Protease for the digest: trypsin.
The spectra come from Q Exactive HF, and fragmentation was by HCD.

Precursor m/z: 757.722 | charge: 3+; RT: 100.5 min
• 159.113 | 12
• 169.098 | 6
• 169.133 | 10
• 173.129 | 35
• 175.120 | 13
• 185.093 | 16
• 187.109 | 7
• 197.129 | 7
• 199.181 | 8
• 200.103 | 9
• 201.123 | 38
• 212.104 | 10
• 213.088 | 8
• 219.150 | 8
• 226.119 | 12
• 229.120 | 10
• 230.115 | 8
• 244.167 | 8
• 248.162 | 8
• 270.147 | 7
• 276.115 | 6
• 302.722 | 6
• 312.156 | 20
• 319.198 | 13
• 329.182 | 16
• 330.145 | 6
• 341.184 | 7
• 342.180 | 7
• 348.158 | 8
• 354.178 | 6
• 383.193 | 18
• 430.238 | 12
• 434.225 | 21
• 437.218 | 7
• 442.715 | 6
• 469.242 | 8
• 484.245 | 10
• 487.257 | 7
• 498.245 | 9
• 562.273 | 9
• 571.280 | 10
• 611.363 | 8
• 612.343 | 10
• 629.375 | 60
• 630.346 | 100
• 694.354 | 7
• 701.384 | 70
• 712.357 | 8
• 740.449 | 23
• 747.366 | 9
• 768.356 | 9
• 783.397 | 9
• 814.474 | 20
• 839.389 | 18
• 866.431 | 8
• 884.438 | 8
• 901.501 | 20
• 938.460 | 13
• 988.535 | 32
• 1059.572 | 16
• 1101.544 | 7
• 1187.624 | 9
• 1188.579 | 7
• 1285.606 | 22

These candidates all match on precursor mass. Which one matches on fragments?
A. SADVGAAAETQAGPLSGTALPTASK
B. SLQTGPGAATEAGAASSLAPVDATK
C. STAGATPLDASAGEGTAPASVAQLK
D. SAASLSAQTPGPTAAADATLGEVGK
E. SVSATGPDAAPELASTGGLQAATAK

B, namely SLQTGPGAATEAGAASSLAPVDATK.

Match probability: 0.99
Identified fragments: 630.346: y6 | 701.384: y7 | 201.123: b2 | 173.129: a2 | 988.535: y10 | 434.225: y4 | 312.156: b3-NH3 | 814.474: y8 | 901.501: y9 | 383.193: internal APVD | 329.182: b3 | 1059.572: y11 | 319.198: y3 | 226.119: internal PGA | 430.238: b4 | 484.245: internal PVDAT | 169.133: internal PV-CO | 212.104: internal GPG | 612.343: y6-H2O | 1187.624: y13 | 783.397: b9 | 200.103: internal GAA | 230.115: internal QT | 469.242: b5-H2O | 712.357: b8 | 248.162: y2 | 866.431: b10-H2O | 884.438: b10 | 197.129: internal PV | 487.257: b5 | 694.354: y15^2+ | 169.098: internal AP